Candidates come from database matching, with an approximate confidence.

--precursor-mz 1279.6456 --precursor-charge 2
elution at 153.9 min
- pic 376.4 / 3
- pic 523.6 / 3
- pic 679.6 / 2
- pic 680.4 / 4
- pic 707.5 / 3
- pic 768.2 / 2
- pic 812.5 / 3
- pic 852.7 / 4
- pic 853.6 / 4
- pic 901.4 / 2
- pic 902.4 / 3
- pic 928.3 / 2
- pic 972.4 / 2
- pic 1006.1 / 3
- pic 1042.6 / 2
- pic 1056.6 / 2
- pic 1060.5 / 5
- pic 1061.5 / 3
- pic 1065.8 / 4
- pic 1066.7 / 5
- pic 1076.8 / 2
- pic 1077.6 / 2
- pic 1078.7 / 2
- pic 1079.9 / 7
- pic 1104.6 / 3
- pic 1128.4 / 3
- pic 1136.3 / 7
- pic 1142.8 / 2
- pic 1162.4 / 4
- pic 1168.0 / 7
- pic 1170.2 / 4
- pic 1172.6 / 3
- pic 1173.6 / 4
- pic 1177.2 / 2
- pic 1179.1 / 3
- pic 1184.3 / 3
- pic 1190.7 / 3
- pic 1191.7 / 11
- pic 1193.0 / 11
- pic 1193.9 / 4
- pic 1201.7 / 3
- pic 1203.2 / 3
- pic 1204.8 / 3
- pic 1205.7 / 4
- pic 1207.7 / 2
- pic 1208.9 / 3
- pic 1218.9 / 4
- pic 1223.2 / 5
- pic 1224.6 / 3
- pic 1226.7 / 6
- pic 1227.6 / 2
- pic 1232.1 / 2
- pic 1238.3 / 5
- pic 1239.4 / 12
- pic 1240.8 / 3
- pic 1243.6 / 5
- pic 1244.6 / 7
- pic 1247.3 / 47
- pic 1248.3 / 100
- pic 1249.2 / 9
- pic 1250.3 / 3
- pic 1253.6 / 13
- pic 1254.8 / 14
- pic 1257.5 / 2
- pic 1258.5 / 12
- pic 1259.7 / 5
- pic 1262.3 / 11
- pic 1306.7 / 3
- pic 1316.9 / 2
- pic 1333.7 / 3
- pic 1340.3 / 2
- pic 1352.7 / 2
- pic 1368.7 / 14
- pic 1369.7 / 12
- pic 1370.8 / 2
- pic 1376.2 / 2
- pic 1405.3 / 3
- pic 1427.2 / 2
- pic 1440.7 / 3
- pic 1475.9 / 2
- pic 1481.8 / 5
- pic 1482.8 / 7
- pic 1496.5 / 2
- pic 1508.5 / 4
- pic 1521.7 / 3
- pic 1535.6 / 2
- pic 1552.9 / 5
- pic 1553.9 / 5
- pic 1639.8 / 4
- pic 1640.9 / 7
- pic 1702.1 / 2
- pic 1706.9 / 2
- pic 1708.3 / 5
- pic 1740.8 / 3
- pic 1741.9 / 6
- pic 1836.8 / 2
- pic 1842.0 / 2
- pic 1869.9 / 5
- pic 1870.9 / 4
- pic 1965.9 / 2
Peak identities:
- 376.4: y_1 +K(tmt)
- 1253.6: y_9
- 1368.7: y_10 +D
- 1481.8: y_11 +L
- 1552.9: y_12 +A
- 1639.8: y_13 +S
- 1740.8: y_14 +T
- 1869.9: y_15 +E
- 1077.6: b_10
- 1190.7: b_11 +L
- 1706.9: b_16
- 901.4: b_8-H2O
- 902.4: b_8-NH3
- 1060.5: b_10-NH3
- 1172.6: b_11-H2O
- 1173.6: b_11-NH3
- 1061.5: b_10-NH3 13C
- 1369.7: y_10 13C
- 1553.9: y_12 13C
- 1870.9: y_15 13C
Candidate peptides:
* NNLSFIETSALDSTNVEEAFK(tmt) [0.90]
Precursor error: +0.6 ppm
Intensity explained: 17%
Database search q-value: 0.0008
From protein: Ras-related protein Rab-11B (Rab11b, P46638)
Position in protein: 146-166
Species: Mus musculus
Observed mass: 2557.277 Da

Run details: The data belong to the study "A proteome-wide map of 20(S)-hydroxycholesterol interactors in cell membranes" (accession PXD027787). The biological material was derived from Mus musculus. The protease here was trypsin. The spectra were recorded with CID fragmentation. Fragment m/z values are accurate only to about 0.5.